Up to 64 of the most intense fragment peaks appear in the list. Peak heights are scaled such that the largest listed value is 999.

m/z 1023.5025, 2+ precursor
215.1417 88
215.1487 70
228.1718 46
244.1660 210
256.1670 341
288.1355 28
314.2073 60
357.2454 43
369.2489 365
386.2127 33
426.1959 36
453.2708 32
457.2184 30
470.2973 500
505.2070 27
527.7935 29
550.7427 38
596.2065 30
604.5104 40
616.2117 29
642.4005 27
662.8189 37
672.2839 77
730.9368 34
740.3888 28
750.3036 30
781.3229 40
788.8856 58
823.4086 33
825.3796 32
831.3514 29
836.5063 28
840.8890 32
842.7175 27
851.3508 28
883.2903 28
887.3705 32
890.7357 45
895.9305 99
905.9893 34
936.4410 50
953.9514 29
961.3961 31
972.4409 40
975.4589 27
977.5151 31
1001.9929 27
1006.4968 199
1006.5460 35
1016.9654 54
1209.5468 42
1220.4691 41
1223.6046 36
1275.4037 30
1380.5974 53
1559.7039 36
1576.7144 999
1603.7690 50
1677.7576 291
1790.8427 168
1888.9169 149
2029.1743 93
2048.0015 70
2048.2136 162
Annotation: 244.17 y2+, 357.25 y3+, 1006.50 y8+, 1380.60 y12+, 1576.71 y14+, 1677.76 y15+, 1790.84 y16+, 895.93 y16++, 256.17 b2+, 369.25 b3+, 470.30 b4+, 1559.70 y14-NH3+, 228.17 a2+, 314.21 int VIT
ID: [Carbamyl]-LVITPVDGSDPYEEMIPK, 40%; else other, 60%
Observed mass: 2044.990 Da

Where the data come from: Organisms in this study: Saccharomyces cerevisiae and Escherichia coli str. K-12 substr. W3110. Recorded for this sample: extract: newly synthesised protein eluate (amino acid-blocked streptavidin beads). Proteins were subjected to digestion with trypsin. Measurements were performed with Bruker Daltonics timsTOF series as the instrument.